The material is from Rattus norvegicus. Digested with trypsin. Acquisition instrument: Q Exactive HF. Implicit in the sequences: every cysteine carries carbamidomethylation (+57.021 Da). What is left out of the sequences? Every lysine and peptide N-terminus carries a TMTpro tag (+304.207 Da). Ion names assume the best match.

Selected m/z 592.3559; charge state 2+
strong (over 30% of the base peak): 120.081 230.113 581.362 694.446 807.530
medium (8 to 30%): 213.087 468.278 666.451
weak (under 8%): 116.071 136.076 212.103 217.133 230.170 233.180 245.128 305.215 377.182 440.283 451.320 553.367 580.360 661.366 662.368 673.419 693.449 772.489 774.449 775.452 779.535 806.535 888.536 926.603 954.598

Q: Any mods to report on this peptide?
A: None.

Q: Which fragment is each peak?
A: y2 (230.113), y3 (377.182), b1 (468.278), b2 (581.362), b3 (694.446), b4 (807.530), b5 (954.598), y2-H2O (212.103), y2-NH3 (213.087), a1 (440.283), a2 (553.367), a3 (666.451), a4 (779.535), a5 (926.603), internal-FP-CO (217.133), internal-FP (245.128), Imm-F (120.081), Imm-Y (136.076), tag ion (305.215)

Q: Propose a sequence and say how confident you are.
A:
* YLLLFPN, good, 95%